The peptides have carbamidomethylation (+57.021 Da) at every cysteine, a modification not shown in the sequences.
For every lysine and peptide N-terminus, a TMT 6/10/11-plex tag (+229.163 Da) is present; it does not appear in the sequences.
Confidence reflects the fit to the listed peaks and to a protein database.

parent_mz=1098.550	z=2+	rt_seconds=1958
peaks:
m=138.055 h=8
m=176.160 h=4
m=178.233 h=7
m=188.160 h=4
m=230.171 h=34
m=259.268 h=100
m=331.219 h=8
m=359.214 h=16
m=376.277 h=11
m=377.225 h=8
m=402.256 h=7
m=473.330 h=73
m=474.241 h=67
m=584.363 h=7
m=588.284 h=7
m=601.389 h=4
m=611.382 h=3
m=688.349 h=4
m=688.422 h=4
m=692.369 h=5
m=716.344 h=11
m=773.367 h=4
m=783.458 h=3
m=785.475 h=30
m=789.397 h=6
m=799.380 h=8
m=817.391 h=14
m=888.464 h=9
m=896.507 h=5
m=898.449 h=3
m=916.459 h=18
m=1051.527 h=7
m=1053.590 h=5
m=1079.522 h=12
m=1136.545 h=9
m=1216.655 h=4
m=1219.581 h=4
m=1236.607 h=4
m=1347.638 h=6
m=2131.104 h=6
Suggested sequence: EDNQTVYGM[Oxidation]QPSQPK
Confidence: 99%
Alternatives: none
Modified residues: oxidation on M9
Monoisotopic mass: 2195.0934 Da
Share of listed intensity explained: 70%
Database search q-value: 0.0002
Source protein: Spore coat protein F-like protein YhcQ (yhcQ, P54601)
Observed mass: 2195.085 Da
Order taken from the database: M9-Q10
Peaks accounted for: whole tag 230.171 | a1 331.219 | b1 359.214 | y1 376.277 | y2 473.330 | b2 474.241 | y3-17 584.363 | b3 588.284 | y3 601.389 | a4 688.349 | y4 688.422 | b4 716.344 | y5 785.475 | a5 789.397 | b5-18 799.380 | b5 817.391 | a6 888.464 | y6-17 896.507 | b6-18 898.449 | b6 916.459 | a7 1051.527 | y8-64 1053.590 | b7 1079.522 | b8 1136.545 | y9-64 1216.655 | b9-64 1219.581 | b10-64 1347.638

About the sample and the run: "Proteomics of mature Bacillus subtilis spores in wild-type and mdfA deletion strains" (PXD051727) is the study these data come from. The analysed material came from Bacillus subtilis PY79. Sample conditions: strain: PY79; material: mature spores; extract: high pH reversed-phase peptide fraction; fraction: 1. The digesting enzyme was trypsin. The instrument used was Orbitrap Fusion.